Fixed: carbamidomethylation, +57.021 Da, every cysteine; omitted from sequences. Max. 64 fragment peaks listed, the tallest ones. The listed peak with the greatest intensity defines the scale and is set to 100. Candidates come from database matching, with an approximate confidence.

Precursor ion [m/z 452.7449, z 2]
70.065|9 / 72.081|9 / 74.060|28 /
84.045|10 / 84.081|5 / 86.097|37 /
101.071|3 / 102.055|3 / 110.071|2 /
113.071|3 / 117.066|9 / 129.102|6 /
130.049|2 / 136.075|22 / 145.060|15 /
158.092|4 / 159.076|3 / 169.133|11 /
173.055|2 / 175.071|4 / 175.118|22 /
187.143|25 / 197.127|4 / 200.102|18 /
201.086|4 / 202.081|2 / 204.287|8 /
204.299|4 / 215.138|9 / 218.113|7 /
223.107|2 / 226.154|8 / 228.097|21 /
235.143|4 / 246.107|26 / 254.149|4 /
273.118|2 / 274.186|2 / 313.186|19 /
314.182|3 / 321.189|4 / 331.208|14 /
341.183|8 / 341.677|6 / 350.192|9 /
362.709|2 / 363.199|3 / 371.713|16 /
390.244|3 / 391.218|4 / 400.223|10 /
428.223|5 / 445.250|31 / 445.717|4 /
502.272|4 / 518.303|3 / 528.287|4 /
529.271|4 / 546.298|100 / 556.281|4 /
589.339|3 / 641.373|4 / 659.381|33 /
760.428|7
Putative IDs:
1. SASLDGAKR, probability 50%
Precursor neutral mass: 903.475 Da
Assignments: 84.08 -> imm(K-NH3), 86.10 -> imm(L/I), 145.06 -> DG-CO internal, 158.09 -> y1-NH3, 159.08 -> b2, 173.06 -> DG internal, 175.12 -> y1, 218.11 -> a3, 228.10 -> b3-H2O, 246.11 -> b3, 321.19 -> y6-H2O++, 341.18 -> b4-H2O, 400.22 -> y8-H2O++, 528.29 -> y5-H2O, 529.27 -> y5-NH3, 546.30 -> y5, 641.37 -> y6-H2O, 659.38 -> y6

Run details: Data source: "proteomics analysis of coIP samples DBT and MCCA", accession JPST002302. Sampled organism(s): Mus musculus. Experimental condition: treatment: anti-DBT antibody pull-down. The protease here was trypsin. Mass spectrometer: Q Exactive. Fragmentation method: HCD.